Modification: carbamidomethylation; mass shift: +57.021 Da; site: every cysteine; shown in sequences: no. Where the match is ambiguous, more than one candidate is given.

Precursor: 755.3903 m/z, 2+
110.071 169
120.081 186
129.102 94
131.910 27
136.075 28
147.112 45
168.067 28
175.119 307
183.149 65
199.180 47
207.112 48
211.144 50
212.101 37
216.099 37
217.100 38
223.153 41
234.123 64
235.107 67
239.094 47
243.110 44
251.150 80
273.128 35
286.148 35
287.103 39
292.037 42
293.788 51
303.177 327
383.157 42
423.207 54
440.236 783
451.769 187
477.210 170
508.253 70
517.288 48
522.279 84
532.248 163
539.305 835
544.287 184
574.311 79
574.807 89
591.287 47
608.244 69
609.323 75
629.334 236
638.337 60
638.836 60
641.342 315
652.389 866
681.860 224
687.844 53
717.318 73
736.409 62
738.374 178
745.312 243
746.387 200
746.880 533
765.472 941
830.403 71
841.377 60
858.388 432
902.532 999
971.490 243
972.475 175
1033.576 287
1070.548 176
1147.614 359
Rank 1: FSQNMHLIVHQR - high, 99%
PTMs: none
Elemental formula: C66H104N22O17S
Theoretical neutral mass: 1508.7671 Da
Precursor mass error: -0.7 ppm
Share of listed intensity explained: 80%
Bonds covered: 11 of 11
From protein: Endothelial zinc finger protein induced by tumor necrosis factor alpha (ZNF71, Q9NQZ8)
Taxon: Homo sapiens
Observed mass: 1508.766 Da
Residues the ladder does not order: none
Identified fragments: y1 175.119, y2 303.177, y3 440.236, y4 539.305, y5 652.389, y6 765.472, y7 902.532, y7++ 451.769, y8 1033.576, y8++ 517.288, y9 1147.614, y9++ 574.311, y10++ 638.337, y11++ 681.860, b2 235.107, b4 477.210, b5 608.244, b6 745.312, b7 858.388, b8 971.490, b9 1070.548, y2-NH3 286.148, y3-NH3 423.207, y4-NH3 522.279, b2-H2O 217.100, b7-NH3 841.377, a2 207.112, a6 717.318, a7 830.403, p-H2O++ 746.387, p-NH3++ 746.880, int SQ 216.099, int HL-CO 223.153, int QN 243.110, int HL 251.150, immonium H 110.071, immonium F 120.081, y10++ iso1 638.836

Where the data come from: The sample was prepared from Homo sapiens. Frag. method: HCD.